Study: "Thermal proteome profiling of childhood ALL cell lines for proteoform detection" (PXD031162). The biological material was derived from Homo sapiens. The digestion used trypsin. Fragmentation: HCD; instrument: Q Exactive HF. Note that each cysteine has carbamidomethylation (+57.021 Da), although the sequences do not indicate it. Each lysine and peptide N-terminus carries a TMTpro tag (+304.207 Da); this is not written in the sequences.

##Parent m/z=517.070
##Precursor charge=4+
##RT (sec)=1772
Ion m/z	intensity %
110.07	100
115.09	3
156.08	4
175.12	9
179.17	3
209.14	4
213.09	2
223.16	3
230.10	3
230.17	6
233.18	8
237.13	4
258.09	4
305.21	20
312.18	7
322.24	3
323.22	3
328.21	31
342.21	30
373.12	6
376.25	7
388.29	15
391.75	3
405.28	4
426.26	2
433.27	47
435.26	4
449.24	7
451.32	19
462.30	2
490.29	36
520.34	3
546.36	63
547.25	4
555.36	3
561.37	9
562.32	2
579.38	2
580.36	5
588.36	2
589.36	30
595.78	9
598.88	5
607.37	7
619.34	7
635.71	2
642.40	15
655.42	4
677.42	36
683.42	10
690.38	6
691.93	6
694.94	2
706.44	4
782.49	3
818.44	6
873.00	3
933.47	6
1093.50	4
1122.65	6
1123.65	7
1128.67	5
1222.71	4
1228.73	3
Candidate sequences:
  QLHVSSKPEK (confidence 99%)
Share of listed intensity explained: 64%
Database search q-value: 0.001
Species: Homo sapiens
Order not shown by the fragments: none
Peak annotations: [(110.07, "immonium H"), (209.14, "int HV-CO"), (237.13, "int HV"), (305.21, "tag ion"), (342.21, "b3(2+)"), (391.75, "b4(2+)"), (405.28, "a1"), (426.26, "b5-H2O(2+)"), (433.27, "b1"), (435.26, "b5(2+)"), (451.32, "y1"), (520.34, "int SK"), (546.36, "b2"), (555.36, "y4(2+)"), (580.36, "y2"), (589.36, "int SSK-H2O"), (598.88, "y5(2+)"), (607.37, "int SSK"), (642.40, "y6(2+)"), (655.42, "a3"), (677.42, "y3"), (683.42, "b3"), (691.93, "y7(2+)"), (694.94, "b7(2+)"), (706.44, "int VSSK"), (782.49, "b4")]